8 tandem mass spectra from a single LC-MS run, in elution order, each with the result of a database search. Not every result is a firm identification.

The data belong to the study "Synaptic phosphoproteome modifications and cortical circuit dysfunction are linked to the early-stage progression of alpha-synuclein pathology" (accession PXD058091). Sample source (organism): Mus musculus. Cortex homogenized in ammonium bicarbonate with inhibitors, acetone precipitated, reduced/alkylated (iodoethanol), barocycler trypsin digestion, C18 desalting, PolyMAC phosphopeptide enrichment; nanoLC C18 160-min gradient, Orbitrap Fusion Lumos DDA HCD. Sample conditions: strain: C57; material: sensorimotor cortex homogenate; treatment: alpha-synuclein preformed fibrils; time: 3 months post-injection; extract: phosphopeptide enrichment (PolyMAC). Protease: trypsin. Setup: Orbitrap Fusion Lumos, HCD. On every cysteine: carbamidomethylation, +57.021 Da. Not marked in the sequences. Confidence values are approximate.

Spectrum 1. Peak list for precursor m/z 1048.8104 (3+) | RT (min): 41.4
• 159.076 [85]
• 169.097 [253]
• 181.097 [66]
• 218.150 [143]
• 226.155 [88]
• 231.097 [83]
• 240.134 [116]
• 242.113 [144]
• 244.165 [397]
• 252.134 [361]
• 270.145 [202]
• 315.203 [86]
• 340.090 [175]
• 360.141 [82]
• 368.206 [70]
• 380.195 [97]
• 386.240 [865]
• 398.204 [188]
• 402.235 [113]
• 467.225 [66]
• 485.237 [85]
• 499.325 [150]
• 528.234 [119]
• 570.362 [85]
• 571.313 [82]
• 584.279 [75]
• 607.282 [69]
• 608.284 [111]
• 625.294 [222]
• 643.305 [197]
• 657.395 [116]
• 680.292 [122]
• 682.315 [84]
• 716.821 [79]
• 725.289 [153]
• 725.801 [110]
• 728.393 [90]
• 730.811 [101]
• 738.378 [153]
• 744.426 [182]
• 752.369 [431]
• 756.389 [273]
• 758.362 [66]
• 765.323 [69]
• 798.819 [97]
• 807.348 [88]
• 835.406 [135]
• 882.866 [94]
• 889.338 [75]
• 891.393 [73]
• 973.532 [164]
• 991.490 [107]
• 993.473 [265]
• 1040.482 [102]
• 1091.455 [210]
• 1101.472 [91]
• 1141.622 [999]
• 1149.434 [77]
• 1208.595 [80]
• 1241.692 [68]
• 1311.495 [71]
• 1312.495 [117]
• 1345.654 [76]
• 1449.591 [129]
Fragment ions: 218.150 -> y2 +AK, 386.240 -> y4 +PA, 499.325 -> y5 +L, 570.362 -> y6 +A, 657.395 -> y7 +S, 744.426 -> y8 +S, 973.532 -> y10 +TQ, 1141.622 -> y12 +PA, 571.313 -> y12 2+, 159.076 -> b2 +SA, 340.090 -> b3 +T[Phospho], 242.113 -> b3-H3PO4, 1091.455 -> b11-H3PO4, 240.134 -> internal PAA, 252.134 -> internal PAT-H2O, 270.145 -> internal PAT, 360.141 -> internal TEE, 398.204 -> internal PATQ, 485.237 -> internal PATQS, 528.234 -> internal PATEE
Assignment: SAT[Phospho]PATDGRAT[Phospho]PATEESTVPATQSSALPAAK
Certainty: about even, 55%
Close rivals: S[Phospho]ATPATDGRAT[Phospho]PATEESTVPATQSSALPAAK (less likely, 10%); SAT[Phospho]PAT[Phospho]DGRATPATEESTVPATQSSALPAAK (less likely, 5%)
Another precursor seems to contribute: AEDSGEYHCVYHFVSAPK/2 at m/z 1048.46, with 244.165 -> y2, 315.203 -> y3, 402.235 -> y4, 889.338 -> b8, 1311.495 -> b11

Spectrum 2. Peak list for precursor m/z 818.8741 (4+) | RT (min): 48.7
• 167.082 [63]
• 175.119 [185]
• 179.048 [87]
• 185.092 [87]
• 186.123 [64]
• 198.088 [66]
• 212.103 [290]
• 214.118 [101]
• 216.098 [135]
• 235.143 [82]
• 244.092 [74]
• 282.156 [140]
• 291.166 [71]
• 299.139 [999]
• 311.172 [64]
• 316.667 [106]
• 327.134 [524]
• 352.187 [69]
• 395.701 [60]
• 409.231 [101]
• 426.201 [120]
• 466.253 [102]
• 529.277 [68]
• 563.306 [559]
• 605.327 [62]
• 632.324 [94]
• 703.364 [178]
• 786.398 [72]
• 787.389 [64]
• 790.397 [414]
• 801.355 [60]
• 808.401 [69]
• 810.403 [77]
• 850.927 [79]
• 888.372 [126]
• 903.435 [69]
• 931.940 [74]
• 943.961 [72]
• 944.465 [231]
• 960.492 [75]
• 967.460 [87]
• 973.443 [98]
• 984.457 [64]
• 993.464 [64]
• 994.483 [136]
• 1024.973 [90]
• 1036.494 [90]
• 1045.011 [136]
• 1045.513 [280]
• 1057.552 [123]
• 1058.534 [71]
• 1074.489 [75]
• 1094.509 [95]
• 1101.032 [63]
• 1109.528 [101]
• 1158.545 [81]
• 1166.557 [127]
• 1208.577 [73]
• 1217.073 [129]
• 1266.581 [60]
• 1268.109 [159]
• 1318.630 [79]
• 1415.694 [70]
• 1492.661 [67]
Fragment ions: 175.119 -> y1 +R, 409.231 -> y3 +PH, 466.253 -> y4 +G, 563.306 -> y5 +P, 282.156 -> y5 2+, 888.372 -> y8 +SAS[Phospho], 327.134 -> b2 +YY, 426.201 -> b3 +V, 632.324 -> y6-H3PO4, 316.667 -> y6-H3PO4 2+, 703.364 -> y7-H3PO4, 352.187 -> y7-H3PO4 2+, 790.397 -> y8-H3PO4, 395.701 -> y8-H3PO4 2+, 1057.552 -> y11-H3PO4, 529.277 -> y11-H3PO4 2+, 1415.694 -> y15-H3PO4, 850.927 -> y17-H3PO4 2+, 943.961 -> y18-H3PO4 2+, 994.483 -> y19-H3PO4 2+, 1045.011 -> y20-H3PO4 2+, 1109.528 -> y21-H3PO4 2+, 1166.557 -> y22-H3PO4 2+, 1217.073 -> y23-H3PO4 2+, 299.139 -> a2, 167.082 -> internal PS-H2O, 185.092 -> internal PS, 186.123 -> internal VN-CO, 198.088 -> internal NT-H2O, 214.118 -> internal VN, 216.098 -> internal NT, 244.092 -> internal NE, 1045.513 -> y20-H3PO4 2+ M+1
Assignment: YYVNTTTNETTWERPSSSPGISAS[Phospho]PGPHR
Certainty: almost certain, 99%
Modifications: phosphorylation on S24
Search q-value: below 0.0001
Protein match: Growth arrest-specific protein 7 (Gas7, F6QB26)
Protein positions: 94-122
Species: Mus musculus

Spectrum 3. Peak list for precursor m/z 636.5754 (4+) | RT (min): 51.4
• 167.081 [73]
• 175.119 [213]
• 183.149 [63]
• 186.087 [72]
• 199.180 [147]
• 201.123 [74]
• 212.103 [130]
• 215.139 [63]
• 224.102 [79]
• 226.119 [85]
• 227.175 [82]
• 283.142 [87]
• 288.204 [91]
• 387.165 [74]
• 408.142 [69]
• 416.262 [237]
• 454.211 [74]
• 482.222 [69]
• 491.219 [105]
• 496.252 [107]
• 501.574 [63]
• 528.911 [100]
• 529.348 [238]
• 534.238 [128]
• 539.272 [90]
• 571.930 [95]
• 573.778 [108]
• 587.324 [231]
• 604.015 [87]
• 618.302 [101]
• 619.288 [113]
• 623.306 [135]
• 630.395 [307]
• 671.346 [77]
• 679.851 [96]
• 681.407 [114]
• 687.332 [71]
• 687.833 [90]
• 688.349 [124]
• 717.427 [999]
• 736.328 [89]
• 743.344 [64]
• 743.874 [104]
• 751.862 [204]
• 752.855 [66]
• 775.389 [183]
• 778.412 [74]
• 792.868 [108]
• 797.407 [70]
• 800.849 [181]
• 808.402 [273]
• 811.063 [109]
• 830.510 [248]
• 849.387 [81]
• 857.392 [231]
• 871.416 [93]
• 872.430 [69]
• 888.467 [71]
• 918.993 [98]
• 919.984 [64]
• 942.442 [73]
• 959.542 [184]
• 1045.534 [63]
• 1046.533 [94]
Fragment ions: 175.119 -> y1 +R, 288.204 -> y2 +I, 416.262 -> y3 +Q, 529.348 -> y4 +I, 630.395 -> y5 +T, 717.427 -> y6 +S, 830.510 -> y7 +L, 792.868 -> b15 2+, 528.911 -> b15 3+, 857.392 -> b16 2+ +E, 571.930 -> b16 3+, 918.993 -> y17-H3PO4 2+, 679.851 -> b14-H3PO4 2+, 743.874 -> b15-H3PO4 2+, 808.402 -> b16-H3PO4 2+, 183.149 -> a2, 186.087 -> internal NA, 201.123 -> internal LS, 212.103 -> internal PN, 215.139 -> internal TI, 283.142 -> internal PNA, 496.252 -> internal PNANV
Assignment: IPNANVS[Phospho]GSHRGSVQELSTIQIR
Certainty: about even, 45%
Close rivals: IPNANVSGSHRGS[Phospho]VQELSTIQIR (less likely, 25%); IPNANVSGS[Phospho]HRGSVQELSTIQIR (less likely, 20%)
Protein match: A-type voltage-gated potassium channel KCND2 (Kcnd2, Q9Z0V2)
Protein positions: 540-562
Species: Mus musculus

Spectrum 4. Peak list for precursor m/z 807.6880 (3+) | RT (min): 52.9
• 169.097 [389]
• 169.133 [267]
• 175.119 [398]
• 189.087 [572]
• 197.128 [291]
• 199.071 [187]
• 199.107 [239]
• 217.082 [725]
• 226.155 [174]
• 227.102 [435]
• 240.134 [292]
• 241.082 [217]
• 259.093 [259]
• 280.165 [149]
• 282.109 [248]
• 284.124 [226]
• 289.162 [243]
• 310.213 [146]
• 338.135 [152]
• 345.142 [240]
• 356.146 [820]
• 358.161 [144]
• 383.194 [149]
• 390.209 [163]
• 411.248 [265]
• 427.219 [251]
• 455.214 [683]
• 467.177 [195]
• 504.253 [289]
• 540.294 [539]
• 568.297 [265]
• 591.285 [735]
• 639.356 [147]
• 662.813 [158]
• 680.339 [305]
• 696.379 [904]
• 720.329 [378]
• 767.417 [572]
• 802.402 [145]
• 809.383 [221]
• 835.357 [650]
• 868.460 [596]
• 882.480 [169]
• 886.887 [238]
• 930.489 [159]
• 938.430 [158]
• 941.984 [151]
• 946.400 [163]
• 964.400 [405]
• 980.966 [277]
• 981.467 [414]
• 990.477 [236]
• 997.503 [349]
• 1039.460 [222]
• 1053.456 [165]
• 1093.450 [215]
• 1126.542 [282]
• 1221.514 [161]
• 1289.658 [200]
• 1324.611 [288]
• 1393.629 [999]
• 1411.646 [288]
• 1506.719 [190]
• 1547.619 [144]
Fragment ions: 175.119 -> y1 +R, 411.248 -> y3 +HV, 540.294 -> y4 +E, 639.356 -> y5 +V, 696.379 -> y6 +G, 767.417 -> y7 +A, 868.460 -> y8 +T, 997.503 -> y9 +E, 1126.542 -> y10 +E, 217.082 -> b2 +SE, 345.142 -> b3 +Q, 1324.611 -> y12-H3PO4, 662.813 -> y12-H3PO4 2+, 1411.646 -> y13-H3PO4, 199.071 -> b2-H2O, 981.467 -> b9-H2O, 189.087 -> a2, 338.135 -> internal PEE-H2O, 356.146 -> internal PEE, 358.161 -> internal EEV, 455.214 -> internal PEEV, 568.297 -> internal PEEVL
Assignment: SEQPEEVLSS[Phospho]EEETAGVEHVR
Certainty: highly likely, 95%
Modifications: phosphorylation on S10
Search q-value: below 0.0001
Protein match: Receptor-type tyrosine-protein phosphatase N2 (Ptprn2, P80560)
Protein positions: 414-434
Species: Mus musculus

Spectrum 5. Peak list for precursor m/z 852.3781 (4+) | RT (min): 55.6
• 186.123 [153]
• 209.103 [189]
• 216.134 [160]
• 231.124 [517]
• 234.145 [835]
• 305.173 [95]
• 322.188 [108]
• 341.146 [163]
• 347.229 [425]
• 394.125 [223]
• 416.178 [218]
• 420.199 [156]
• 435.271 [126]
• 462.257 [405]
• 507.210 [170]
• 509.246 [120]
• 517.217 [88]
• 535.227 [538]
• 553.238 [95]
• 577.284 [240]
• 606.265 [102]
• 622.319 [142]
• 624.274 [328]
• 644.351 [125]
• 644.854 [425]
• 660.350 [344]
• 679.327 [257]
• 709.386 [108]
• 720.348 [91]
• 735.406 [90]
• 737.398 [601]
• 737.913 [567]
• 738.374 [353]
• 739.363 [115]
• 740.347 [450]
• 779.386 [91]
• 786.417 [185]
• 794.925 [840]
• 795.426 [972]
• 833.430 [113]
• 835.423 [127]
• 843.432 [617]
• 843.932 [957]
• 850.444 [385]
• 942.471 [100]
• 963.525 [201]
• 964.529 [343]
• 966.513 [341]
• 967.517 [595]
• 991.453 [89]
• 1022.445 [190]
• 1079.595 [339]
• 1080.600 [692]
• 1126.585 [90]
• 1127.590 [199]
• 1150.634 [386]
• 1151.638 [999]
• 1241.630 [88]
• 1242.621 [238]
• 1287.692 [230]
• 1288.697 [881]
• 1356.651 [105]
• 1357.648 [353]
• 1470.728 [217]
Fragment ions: 660.350 -> y5, 991.453 -> y8 +TDD, 1022.445 -> y17 2+
Assignment: DAGVKEEETSSMVPQDPEDELETDDPEMKR
Certainty: about even, 60%

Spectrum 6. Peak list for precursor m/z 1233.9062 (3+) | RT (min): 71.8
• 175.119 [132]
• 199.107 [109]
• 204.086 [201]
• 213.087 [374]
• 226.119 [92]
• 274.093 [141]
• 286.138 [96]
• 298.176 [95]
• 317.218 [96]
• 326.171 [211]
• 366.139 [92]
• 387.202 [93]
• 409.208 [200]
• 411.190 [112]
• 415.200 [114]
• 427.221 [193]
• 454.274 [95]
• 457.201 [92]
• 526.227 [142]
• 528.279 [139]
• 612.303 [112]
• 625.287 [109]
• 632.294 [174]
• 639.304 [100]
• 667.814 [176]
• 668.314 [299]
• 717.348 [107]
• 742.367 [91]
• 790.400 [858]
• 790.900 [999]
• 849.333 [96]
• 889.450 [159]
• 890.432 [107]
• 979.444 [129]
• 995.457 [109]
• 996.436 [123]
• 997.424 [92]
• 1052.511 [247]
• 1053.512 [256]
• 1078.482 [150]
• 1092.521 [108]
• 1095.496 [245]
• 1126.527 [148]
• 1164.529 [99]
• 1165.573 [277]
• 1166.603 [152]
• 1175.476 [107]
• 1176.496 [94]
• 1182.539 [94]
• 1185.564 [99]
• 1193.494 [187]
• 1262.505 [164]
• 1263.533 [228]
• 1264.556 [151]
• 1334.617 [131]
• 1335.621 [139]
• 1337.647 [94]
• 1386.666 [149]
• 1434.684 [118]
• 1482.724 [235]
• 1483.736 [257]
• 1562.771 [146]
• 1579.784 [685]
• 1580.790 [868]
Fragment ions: 317.218 -> y3 +AVK, 454.274 -> y4 +H, 889.450 -> y8, 1052.511 -> y9 +Y, 1482.724 -> y13, 1579.784 -> y14 +P, 790.400 -> y14 2+, 457.201 -> b5, 1193.494 -> b12, 1562.771 -> y14-NH3, 526.227 -> b6-H3PO4, 996.436 -> b11-H3PO4, 1095.496 -> b12-H3PO4, 1175.476 -> b12-H2O, 1182.539 -> b13-H3PO4, 1262.505 -> b13-H2O, 286.138 -> internal SPT, 326.171 -> internal PDI, 528.279 -> internal PPGYI, 790.900 -> y14 2+ M+1, 1053.512 -> y9 M+1, 1483.736 -> y13 M+1, 1580.790 -> y14 M+1
Assignment: SPSANS[Phospho]PQSSAVSPTPDITSEPPGYIYSSNFHAVK
Certainty: about even, 60%
Close rivals: S[Phospho]PSANSPQSSAVSPTPDITSEPPGYIYSSNFHAVK (less likely, 15%); SPSANSPQSS[Phospho]AVSPTPDITSEPPGYIYSSNFHAVK (less likely, 5%); SPSANSPQS[Phospho]SAVSPTPDITSEPPGYIYSSNFHAVK (less likely, 5%)
Protein match: Sorbin and SH3 domain-containing protein 1 (Sorbs1, Q62417)
Protein positions: 395-429
Species: Mus musculus

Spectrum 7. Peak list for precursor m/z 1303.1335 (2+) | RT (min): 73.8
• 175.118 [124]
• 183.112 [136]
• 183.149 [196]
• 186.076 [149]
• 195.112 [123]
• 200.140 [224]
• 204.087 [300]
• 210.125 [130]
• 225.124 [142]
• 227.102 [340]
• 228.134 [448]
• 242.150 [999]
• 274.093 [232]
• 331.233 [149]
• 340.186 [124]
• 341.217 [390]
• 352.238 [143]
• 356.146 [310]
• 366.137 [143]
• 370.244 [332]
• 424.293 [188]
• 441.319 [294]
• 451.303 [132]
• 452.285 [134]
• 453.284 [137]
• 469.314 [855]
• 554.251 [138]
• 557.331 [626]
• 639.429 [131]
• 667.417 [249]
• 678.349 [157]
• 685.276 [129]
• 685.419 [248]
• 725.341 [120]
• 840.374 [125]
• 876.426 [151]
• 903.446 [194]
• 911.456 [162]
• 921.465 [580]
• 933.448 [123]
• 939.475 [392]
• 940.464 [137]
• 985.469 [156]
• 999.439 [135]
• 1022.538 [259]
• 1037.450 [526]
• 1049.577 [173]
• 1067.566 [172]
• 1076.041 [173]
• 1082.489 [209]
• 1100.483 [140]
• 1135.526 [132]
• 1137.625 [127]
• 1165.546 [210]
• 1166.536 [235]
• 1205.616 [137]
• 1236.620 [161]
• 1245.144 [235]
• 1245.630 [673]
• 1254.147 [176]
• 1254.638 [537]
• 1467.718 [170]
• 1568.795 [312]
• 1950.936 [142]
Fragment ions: 331.233 -> y3 +LAK, 557.331 -> y5 +PE, 1037.450 -> y9, 370.244 -> b3 +KLQ, 469.314 -> b4 +V, 667.417 -> b6 +PT, 1022.538 -> b9 +PEE, 1568.795 -> b14, 200.140 -> y2-H2O, 939.475 -> y9-H3PO4, 352.238 -> b3-H2O, 451.303 -> b4-H2O, 452.285 -> b4-NH3, 1950.936 -> b18-H3PO4, 441.319 -> a4, 1254.147 -> precursor-H3PO4 2+, 340.186 -> internal PEL, 341.217 -> internal LQV, 356.146 -> internal PEE
Assignment: KLQVPTPEEMSNLTPESS[Phospho]PELAK
Certainty: more likely than not, 80%
Close rivals: KLQVPTPEEMSNLTPES[Phospho]SPELAK (less likely, 10%)
Protein match: Serine/threonine-protein kinase BRSK2 (Brsk2, Q69Z98)
Protein positions: 497-519
Species: Mus musculus

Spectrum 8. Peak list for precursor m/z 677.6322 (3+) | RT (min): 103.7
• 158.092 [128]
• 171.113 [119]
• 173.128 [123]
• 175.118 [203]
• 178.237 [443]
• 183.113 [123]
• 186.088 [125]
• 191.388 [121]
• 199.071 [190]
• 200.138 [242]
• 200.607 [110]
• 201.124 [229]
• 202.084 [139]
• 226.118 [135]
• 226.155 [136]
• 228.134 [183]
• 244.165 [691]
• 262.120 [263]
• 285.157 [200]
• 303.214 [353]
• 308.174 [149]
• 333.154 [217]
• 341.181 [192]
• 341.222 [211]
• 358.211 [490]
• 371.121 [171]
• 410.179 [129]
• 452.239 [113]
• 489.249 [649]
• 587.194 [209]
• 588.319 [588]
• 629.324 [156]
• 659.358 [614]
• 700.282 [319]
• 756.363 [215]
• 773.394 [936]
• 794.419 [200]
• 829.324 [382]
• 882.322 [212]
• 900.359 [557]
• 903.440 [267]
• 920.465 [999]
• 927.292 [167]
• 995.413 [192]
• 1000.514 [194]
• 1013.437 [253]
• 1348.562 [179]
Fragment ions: 244.165 -> y2 +PK, 358.211 -> y3 +N, 489.249 -> y4 +M, 588.319 -> y5 +V, 659.358 -> y6 +A, 773.394 -> y7 +N, 920.465 -> y8 +F, 927.292 -> b8, 226.155 -> y2-H2O, 341.181 -> y3-NH3, 756.363 -> y7-NH3, 903.440 -> y8-NH3, 371.121 -> b4-H3PO4, 587.194 -> b6-H3PO4, 700.282 -> b7-H3PO4, 829.324 -> b8-H3PO4, 900.359 -> b9-H3PO4, 1013.437 -> b10-H3PO4, 158.092 -> internal NA-CO, 171.113 -> internal AV, 186.088 -> internal NA, 262.120 -> internal FN, 285.157 -> internal NAV, 333.154 -> internal FNA
Assignment: GDS[Phospho]ETDLEALFNAVMNPK
Certainty: more likely than not, 70%
Close rivals: GDSET[Phospho]DLEALFNAVMNPK (less likely, 30%)
Protein match: Transcriptional coactivator YAP1 (Yap1, P46938)
Protein positions: 44-61
Species: Mus musculus